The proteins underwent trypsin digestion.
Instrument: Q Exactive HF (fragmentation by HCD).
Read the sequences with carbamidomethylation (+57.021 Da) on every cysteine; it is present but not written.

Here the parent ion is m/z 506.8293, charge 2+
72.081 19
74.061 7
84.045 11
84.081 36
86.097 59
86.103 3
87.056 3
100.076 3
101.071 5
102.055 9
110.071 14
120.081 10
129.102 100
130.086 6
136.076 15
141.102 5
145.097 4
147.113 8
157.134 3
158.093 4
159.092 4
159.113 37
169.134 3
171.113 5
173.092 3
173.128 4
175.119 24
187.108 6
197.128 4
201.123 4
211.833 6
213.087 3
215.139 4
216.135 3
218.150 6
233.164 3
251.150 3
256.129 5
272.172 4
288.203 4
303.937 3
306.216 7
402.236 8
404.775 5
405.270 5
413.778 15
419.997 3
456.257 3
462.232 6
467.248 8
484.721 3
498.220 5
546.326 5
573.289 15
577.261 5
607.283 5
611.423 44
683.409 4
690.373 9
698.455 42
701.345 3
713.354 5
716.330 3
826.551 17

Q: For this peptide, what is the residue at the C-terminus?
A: R (arginine).

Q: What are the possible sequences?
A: {"SVKSPLLIR": "very high, 99%"}

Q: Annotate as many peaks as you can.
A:
72.081  Imm-V
84.081  Imm-K-NH3
86.097  Imm-L/I
158.093  y1-NH3
159.113  a2
175.119  y1
187.108  b2
216.135  internal-KS
288.203  y2
306.216  y5++
402.236  b4
404.775  y7-H2O++
413.778  y7++
611.423  y5
698.455  y6
826.551  y7

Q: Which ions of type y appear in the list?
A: y1, y2, y5, y6 and y7.

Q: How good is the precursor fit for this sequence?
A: The mass error is 0.0 ppm, as the calculated m/z is 506.8293.